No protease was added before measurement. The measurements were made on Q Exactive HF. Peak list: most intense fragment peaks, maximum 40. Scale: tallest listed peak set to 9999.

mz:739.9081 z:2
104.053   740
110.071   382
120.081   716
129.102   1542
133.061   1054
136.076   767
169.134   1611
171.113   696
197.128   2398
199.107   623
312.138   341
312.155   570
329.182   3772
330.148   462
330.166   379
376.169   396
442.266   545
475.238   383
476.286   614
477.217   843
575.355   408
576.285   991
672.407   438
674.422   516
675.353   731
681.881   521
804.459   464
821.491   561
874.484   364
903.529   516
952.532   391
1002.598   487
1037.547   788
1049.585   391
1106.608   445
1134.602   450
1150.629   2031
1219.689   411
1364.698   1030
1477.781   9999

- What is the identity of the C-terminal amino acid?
  Asparagine, written N.

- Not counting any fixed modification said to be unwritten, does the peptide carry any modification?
  No.

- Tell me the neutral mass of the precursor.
  1477.802 Da, calculated as (m/z − 1.00728) × 2.

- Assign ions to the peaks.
  133.061: y1 +N; 329.182: y3 +PV; 442.266: y4 +L; 804.459: y7 +KAY; 903.529: y8 +V; 1002.598: y9 +V; 199.107: b2 +TP; 330.148: b3 +M; 477.217: b4 +F; 576.285: b5 +V; 675.353: b6 +V; 874.484: b8 +KA; 1037.547: b9 +Y; 1150.629: b10 +L; 312.155: y3-NH3; 312.138: b3-H2O; 171.113: a2; 169.134: internal PV-CO; 197.128: internal PV; 376.169: internal PMF; 475.238: internal PMFV; 476.286: internal KAYL; 104.053: M immonium; 120.081: F immonium; 136.076: Y immonium

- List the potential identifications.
  TPMFVVKAYLPVN
Certainty: confident

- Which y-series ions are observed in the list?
  y1, y3, y4, y7, y8 and y9.